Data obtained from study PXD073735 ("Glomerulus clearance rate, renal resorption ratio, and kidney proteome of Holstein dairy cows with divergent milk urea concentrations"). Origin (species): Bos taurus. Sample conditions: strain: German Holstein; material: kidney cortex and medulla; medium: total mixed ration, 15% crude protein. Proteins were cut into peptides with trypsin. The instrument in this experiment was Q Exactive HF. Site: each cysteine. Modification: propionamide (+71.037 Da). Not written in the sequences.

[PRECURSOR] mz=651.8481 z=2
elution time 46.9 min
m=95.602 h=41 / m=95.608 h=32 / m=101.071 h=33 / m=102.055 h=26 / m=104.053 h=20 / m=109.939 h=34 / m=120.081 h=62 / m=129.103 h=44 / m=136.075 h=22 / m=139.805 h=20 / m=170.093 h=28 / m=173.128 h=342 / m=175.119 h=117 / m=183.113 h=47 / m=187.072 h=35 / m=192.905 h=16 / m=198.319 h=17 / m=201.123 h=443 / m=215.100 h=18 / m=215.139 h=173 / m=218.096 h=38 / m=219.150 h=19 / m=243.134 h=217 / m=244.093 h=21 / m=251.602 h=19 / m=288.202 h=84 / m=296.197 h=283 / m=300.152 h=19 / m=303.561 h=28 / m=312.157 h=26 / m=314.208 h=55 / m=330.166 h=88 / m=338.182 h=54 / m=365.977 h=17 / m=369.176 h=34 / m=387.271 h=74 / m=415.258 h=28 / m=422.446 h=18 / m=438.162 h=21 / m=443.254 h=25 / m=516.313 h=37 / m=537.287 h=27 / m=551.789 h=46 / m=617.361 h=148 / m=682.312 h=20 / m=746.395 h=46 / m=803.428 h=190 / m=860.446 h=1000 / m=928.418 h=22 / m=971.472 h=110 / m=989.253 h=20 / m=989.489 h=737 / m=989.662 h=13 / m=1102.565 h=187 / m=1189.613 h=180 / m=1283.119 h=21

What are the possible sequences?
#1 ISIEGGETEVIR (prob. 0.99)

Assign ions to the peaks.
immonium E 102.06; a2 173.13; y1 175.12; b2-H2O 183.11; int. EG 187.07; b2 201.12; int. IE-CO 215.14; int. IE 243.13; int. EGG 244.09; y2 288.20; b3-H2O 296.20; int. SIE-H2O 312.16; b3 314.21; int. SIE 330.17; y3 387.27; b4 443.25; y4 516.31; y10^2 551.79; y5 617.36; y7 803.43; y8 860.45; y9-H2O 971.47; y9 989.49; y10 1102.57; y11 1189.61

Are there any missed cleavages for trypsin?
The peptide contains none.